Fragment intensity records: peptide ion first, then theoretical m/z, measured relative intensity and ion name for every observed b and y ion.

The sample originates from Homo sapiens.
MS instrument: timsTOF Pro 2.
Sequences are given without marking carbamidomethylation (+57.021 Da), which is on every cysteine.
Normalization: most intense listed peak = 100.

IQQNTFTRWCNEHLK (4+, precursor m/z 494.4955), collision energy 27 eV
[
242.150 = 13 b2,
260.197 = 15 y2,
370.208 = 6 b3,
397.256 = 29 y3,
484.251 = 12 b4,
526.298 = 7 y4,
571.780 = 9 y8++,
585.299 = 14 b5,
622.304 = 100 y9++,
640.341 = 15 y5,
695.838 = 80 y10++,
725.338 = 13 b11++,
732.367 = 17 b6,
746.362 = 68 y11++,
800.372 = 18 y6,
803.383 = 26 y12++,
858.389 = 7 b13++,
867.412 = 10 y13++,
986.451 = 5 y7,
989.516 = 10 b8,
1243.600 = 6 y9
]

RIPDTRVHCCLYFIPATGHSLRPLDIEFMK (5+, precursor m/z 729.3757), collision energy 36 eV
[
278.153 = 48 y2,
425.222 = 33 y3,
482.272 = 90 b4,
488.278 = 44 b8++,
568.293 = 11 b9++,
574.810 = 50 y9++,
648.308 = 47 b10++,
667.348 = 41 y5,
674.868 = 38 y11++,
704.850 = 52 b11++,
743.398 = 40 y12++,
771.909 = 34 y13++,
786.382 = 49 b12++,
822.432 = 37 y14++,
857.951 = 25 y15++,
859.916 = 79 b13++,
895.459 = 20 y7,
906.477 = 100 y16++,
916.458 = 22 b14++,
963.019 = 52 y17++,
1000.503 = 49 b16++,
1036.553 = 33 y18++,
1174.627 = 23 y20++,
1485.788 = 4 y12
]

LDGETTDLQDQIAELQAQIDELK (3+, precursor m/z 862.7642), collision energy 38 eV
[
260.197 = 52 y2,
286.140 = 100 b3,
389.239 = 43 y3,
415.182 = 41 b4,
472.756 = 95 y8++,
504.266 = 59 y4,
516.230 = 57 b5,
529.298 = 66 y9++,
593.819 = 64 y10++,
617.278 = 76 b6,
617.350 = 84 y5,
685.880 = 90 y12++,
732.305 = 95 b7,
745.409 = 81 y6,
816.446 = 59 y7,
845.389 = 88 b8,
871.452 = 71 y15++,
944.505 = 79 y8,
973.447 = 24 b9,
1036.031 = 62 y18++,
1057.589 = 42 y9,
1086.555 = 61 y19++,
1088.474 = 61 b10,
1179.587 = 76 y21++,
1186.631 = 64 y10,
1216.533 = 57 b11,
1257.668 = 37 y11,
1329.617 = 21 b12,
1370.753 = 40 y12,
1400.654 = 37 b13,
1529.697 = 48 b14,
1642.781 = 53 b15
]

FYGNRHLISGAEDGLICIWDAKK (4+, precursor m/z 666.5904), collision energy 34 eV
[
444.727 = 14 b7++,
461.272 = 51 y4,
501.269 = 54 b8++,
573.296 = 55 b10++,
608.815 = 72 b11++,
647.351 = 27 y5,
759.360 = 100 b14++,
760.435 = 41 y6,
775.363 = 29 b6,
815.902 = 58 b15++,
888.448 = 62 b7,
920.466 = 28 y7,
1013.525 = 14 y18++,
1033.550 = 41 y8
]

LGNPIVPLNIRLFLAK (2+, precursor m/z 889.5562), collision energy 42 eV
[
285.156 = 69 b3,
331.234 = 38 y3,
382.208 = 62 b4,
478.302 = 53 y4,
495.293 = 87 b5,
594.361 = 67 b6,
747.488 = 100 y6,
804.498 = 58 b8,
974.615 = 71 y8,
1184.751 = 76 y10,
1283.820 = 61 y11,
1493.957 = 19 y13
]

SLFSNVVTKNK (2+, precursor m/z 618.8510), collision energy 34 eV
[
201.123 = 30 b2,
261.156 = 29 y2,
348.192 = 26 b3,
389.251 = 31 y3,
435.224 = 26 b4,
490.298 = 63 y4,
549.267 = 21 b5,
589.367 = 55 y5,
648.335 = 68 b6,
688.435 = 58 y6,
747.404 = 19 b7,
802.478 = 45 y7,
889.510 = 100 y8,
976.546 = 12 b9,
1036.579 = 40 y9,
1090.589 = 15 b10
]

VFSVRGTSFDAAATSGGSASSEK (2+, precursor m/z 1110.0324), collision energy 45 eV
[
363.187 = 100 y3,
450.219 = 89 y4,
981.448 = 67 y11,
1096.542 = 69 b10,
1309.654 = 71 b13
]

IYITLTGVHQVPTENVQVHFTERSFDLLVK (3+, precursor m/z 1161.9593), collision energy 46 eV
[
390.239 = 96 b3,
472.349 = 65 y4,
762.440 = 66 b7,
1126.625 = 72 b10,
1130.092 = 72 y19++,
1312.185 = 100 y22++
]

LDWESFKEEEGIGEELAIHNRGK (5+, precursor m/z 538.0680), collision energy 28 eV
[
398.233 = 23 y7++,
415.198 = 47 b3,
454.775 = 43 y8++,
474.278 = 64 y4,
519.296 = 83 y9++,
544.240 = 28 b4,
582.764 = 66 b9++,
583.817 = 45 y10++,
611.337 = 43 y5,
612.328 = 100 y11++,
647.285 = 41 b10++,
675.796 = 66 b11++,
724.421 = 26 y6,
732.338 = 26 b12++,
778.341 = 29 b6,
795.458 = 29 y7,
906.436 = 31 b7,
908.542 = 21 y8,
954.992 = 37 y17++,
1035.478 = 22 b8,
1037.585 = 30 y9,
1164.521 = 26 b9,
1350.585 = 28 b11
]

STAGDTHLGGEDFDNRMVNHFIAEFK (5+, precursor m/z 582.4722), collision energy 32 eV
[
294.181 = 100 y2,
423.224 = 50 y3,
446.240 = 80 y7++,
494.261 = 78 y4,
503.261 = 62 y8++,
552.795 = 56 y9++,
607.345 = 67 y5,
644.776 = 24 b13++,
754.413 = 44 y6,
783.363 = 24 b8,
810.901 = 47 y13++,
891.472 = 83 y7,
1034.981 = 48 y17++,
1063.492 = 44 y18++,
1120.034 = 61 y19++
]

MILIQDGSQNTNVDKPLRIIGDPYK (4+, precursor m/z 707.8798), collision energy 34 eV
[
245.132 = 63 b2,
310.176 = 29 y2,
358.216 = 46 b3,
407.229 = 100 y3,
471.300 = 41 b4,
522.256 = 39 y4,
586.345 = 58 y10++,
599.359 = 27 b5,
650.393 = 56 y11++,
707.906 = 53 y12++,
714.385 = 38 b6,
757.440 = 46 y13++,
771.407 = 11 b7,
814.462 = 48 y14++,
864.986 = 44 y15++,
922.007 = 85 y16++,
986.037 = 52 y17++,
1029.553 = 46 y18++,
1058.063 = 41 y19++,
1100.541 = 33 b10,
1115.577 = 57 y20++,
1171.683 = 21 y10,
1179.606 = 42 y21++,
1299.778 = 30 y11
]

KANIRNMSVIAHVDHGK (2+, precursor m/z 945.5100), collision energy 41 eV
[
341.193 = 100 y3,
763.385 = 42 y7,
876.469 = 71 y8,
1014.551 = 39 b9,
1062.569 = 66 y10
]

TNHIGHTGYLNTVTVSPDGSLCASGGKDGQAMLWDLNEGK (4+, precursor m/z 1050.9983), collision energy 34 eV
[
333.177 = 50 y3,
804.910 = 100 b15++,
848.426 = 75 b16++,
861.410 = 56 y7,
974.494 = 95 y8,
1075.504 = 64 y20++,
1253.570 = 41 y24++,
1608.813 = 52 b15
]

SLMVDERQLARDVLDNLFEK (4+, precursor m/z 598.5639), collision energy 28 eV
[
201.123 = 84 b2,
276.155 = 100 y2,
423.224 = 87 y3,
650.346 = 37 b11++,
650.351 = 64 y5,
660.351 = 61 y11++,
707.859 = 77 b12++,
757.393 = 61 b13++,
765.378 = 58 y6,
871.449 = 68 b15++,
928.470 = 73 b16++,
977.530 = 38 y8,
1058.546 = 96 b18++
]